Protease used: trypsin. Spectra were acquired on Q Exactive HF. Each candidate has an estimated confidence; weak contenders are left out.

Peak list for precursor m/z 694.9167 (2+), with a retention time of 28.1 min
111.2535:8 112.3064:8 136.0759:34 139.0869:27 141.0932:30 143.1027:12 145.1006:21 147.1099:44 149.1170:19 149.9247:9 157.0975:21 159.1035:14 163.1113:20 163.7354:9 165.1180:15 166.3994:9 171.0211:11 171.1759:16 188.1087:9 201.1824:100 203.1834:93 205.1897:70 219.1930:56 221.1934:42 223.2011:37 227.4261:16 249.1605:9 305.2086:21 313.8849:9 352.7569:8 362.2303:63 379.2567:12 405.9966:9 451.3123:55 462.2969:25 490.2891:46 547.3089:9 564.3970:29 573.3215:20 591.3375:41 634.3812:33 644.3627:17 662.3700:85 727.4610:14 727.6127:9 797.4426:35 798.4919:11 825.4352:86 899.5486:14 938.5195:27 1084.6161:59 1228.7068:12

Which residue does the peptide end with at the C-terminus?
Lysine, written K.

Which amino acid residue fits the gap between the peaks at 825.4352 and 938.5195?
The gap comes to 113.0843. The residue that fits is leucine or isoleucine (L/I), residue mass 113.0841.

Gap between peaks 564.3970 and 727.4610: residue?
A difference of 163.0640 is observed; it matches tyrosine (Y), residue mass 163.0633.

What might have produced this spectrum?
(+304.21)-GQTAYIK(+304.21) (confident)

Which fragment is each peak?
- immonium Y, 136.0759
- whole tag, 305.2086
- b1, 362.2303
- y1, 451.3123
- a2, 462.2969
- b2, 490.2891
- y2, 564.3970
- b3-H2O, 573.3215
- b3, 591.3375
- a4, 634.3812
- b4-H2O, 644.3627
- b4, 662.3700
- y3, 727.4610
- a5, 797.4426
- y4, 798.4919
- b5, 825.4352
- y5, 899.5486
- b6, 938.5195

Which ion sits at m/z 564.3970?
The ion at m/z 564.3970 is y2, corresponding to the last 2 residues (IK), charge 1+.

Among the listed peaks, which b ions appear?
b1, b2, b3, b4, b5 and b6.

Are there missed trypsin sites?
Count: 0.

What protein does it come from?
SUZ RNA binding domain containing 1 (SZRD1, A0A8C2QQ36), residues 140 to 146 (shared; other genes: 1).